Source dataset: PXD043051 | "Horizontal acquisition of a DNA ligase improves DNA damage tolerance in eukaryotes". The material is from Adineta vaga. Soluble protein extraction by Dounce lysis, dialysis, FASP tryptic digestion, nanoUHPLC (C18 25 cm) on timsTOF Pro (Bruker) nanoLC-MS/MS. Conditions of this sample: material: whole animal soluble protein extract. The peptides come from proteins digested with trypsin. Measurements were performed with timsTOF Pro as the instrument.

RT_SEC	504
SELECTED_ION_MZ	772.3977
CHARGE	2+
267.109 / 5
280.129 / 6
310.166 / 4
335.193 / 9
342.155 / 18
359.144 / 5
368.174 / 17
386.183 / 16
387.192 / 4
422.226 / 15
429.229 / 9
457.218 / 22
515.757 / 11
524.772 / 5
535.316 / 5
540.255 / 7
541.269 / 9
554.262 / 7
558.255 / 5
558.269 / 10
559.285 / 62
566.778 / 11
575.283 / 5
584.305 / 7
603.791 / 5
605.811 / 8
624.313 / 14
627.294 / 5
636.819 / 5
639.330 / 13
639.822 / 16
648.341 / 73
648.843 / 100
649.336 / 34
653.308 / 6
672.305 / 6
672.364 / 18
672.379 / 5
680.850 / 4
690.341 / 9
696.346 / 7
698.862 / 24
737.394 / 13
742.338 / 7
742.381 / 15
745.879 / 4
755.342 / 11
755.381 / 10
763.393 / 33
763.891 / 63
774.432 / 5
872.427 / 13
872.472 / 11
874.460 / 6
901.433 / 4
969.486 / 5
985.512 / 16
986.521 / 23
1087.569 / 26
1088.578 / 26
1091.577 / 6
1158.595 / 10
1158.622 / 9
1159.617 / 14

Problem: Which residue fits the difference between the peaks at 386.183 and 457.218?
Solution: Difference 71.035, in line with alanine (A) (residue mass 71.037).

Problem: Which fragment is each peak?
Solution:
y12^2 iso1 648.843
y12^2 648.341
precursor-17^2 763.891
y5 559.285
precursor-18^2 763.393
y10 iso1 1088.578
y10 1087.569
y13^2 698.862
y9 986.521
b4 457.218
y6 672.364
b3-18 368.174
b12-18^2 639.822
b9 985.512
b3 386.183
y4 422.226
y12-18^2 639.330
b8 872.427
b7-18 755.342
y8 872.472
b5 558.269
y11 1158.622
y3 335.193
y5-18 541.269
b13-18^2 690.341
b5-18 540.255
b6 672.305
y9-17 969.486

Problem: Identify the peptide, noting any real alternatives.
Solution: FTHATNTVIHSSTK
Chance of being right: 99%